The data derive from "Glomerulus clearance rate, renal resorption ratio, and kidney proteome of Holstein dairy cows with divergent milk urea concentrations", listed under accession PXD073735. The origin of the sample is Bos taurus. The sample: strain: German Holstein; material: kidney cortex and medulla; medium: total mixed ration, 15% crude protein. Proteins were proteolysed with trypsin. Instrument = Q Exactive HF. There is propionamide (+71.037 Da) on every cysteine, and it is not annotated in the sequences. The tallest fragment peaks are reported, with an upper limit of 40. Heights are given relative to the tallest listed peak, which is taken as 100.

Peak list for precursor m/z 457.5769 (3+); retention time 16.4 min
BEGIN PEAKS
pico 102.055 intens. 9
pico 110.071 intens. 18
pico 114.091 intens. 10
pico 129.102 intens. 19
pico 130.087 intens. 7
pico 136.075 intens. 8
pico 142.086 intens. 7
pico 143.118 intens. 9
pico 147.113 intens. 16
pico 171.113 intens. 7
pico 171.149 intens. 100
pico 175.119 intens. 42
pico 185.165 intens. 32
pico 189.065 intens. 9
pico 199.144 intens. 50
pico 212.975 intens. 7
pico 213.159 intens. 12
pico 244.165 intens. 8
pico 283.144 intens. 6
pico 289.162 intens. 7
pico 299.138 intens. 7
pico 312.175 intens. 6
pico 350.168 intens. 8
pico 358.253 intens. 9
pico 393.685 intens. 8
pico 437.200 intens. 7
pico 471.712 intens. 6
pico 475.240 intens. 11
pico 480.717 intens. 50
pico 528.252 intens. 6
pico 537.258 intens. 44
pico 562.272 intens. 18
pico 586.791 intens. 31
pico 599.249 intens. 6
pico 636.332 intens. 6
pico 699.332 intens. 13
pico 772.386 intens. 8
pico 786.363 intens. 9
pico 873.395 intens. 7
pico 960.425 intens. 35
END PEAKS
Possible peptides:
1. VVVLSSSHSYHR: near certain
Modified residues: none | Formula: C60H95N19O18 | Matched intensity: 78% | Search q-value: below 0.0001 | Protein's organism: Bos taurus | Neutral mass: 1369.709 Da | Order not fixed by the main ion series: none
Interpreted peaks: 110.071 = H immonium | 136.075 = Y immonium | 171.149 = a2 | 175.119 = y1 | 185.165 = int(VL-CO) | 199.144 = b2 | 213.159 = int(VL) | 312.175 = y2 | 350.168 = y5^2 | 393.685 = y6^2 | 437.200 = y7^2 | 471.712 = y8-H2O^2 | 475.240 = y3 | 480.717 = y8^2 | 528.252 = y9-H2O^2 | 537.258 = y9^2 | 562.272 = y4 | 586.791 = y10^2 | 636.332 = y11^2 | 699.332 = y5 | 786.363 = y6 | 873.395 = y7 | 960.425 = y8